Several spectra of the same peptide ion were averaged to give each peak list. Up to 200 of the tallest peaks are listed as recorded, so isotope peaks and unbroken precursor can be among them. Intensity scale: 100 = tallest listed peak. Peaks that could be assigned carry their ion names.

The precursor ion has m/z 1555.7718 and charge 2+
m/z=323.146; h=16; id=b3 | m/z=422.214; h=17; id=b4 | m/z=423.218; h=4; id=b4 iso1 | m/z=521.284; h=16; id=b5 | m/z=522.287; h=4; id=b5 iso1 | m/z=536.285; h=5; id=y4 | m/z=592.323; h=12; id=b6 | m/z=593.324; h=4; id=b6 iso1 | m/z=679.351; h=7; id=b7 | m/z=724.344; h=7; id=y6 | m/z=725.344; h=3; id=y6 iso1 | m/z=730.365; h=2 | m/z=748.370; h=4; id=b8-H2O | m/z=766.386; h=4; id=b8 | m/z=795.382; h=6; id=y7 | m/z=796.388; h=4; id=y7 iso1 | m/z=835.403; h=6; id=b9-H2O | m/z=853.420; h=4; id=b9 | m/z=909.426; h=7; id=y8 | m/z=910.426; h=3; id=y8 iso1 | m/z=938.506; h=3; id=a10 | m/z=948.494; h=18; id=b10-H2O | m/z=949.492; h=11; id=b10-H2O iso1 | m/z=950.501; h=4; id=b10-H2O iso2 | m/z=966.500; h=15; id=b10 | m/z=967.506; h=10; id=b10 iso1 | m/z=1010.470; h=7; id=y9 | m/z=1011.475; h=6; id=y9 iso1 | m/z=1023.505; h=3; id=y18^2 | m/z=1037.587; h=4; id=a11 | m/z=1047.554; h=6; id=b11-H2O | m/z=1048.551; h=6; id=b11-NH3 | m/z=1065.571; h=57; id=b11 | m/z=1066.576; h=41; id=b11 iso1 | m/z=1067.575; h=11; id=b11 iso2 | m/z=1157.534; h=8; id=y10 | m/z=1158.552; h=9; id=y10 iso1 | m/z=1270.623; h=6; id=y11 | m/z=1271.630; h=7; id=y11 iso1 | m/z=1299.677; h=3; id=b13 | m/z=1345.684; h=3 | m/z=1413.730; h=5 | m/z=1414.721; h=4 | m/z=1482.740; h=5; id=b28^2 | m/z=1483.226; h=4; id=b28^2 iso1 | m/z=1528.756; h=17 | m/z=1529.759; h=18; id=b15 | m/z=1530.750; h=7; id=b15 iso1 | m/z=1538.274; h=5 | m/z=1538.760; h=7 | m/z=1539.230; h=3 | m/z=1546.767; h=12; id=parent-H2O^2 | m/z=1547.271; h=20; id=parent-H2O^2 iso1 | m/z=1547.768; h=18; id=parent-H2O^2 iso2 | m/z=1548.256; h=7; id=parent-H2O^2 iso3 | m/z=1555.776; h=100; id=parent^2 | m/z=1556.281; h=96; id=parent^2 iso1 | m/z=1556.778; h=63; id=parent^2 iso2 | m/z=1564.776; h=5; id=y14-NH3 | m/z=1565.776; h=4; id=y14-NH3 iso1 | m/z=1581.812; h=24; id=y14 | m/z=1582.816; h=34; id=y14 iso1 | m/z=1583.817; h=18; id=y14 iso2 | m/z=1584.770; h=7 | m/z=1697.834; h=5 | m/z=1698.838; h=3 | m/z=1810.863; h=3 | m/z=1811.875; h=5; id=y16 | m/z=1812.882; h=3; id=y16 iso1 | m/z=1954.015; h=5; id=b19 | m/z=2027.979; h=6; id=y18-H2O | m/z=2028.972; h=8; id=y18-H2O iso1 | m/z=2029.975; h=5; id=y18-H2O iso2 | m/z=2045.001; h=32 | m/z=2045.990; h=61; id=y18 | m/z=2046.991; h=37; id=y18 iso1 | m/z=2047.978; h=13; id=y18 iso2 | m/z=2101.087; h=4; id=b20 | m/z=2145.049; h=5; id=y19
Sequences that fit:
1. GHQVVASSSLVPHN[Deamidated]DPTLLFTNAGMNQFK | secure
Modifications: deamidation on N14; Elemental formula: C137H212N38O43S; Monoisotopic mass: 3109.5291 Da; Share of listed intensity explained: 91%; Bonds covered: 19 of 28; Protein match: Alanine--tRNA ligase (alaS, P00957); Protein positions: 20-48; Order taken from the database: G1-Q3, P12-H13, N14-D15, P16-L18, G24-M25, N26-F28

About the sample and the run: Species: Escherichia coli. Fragment ions were generated by HCD.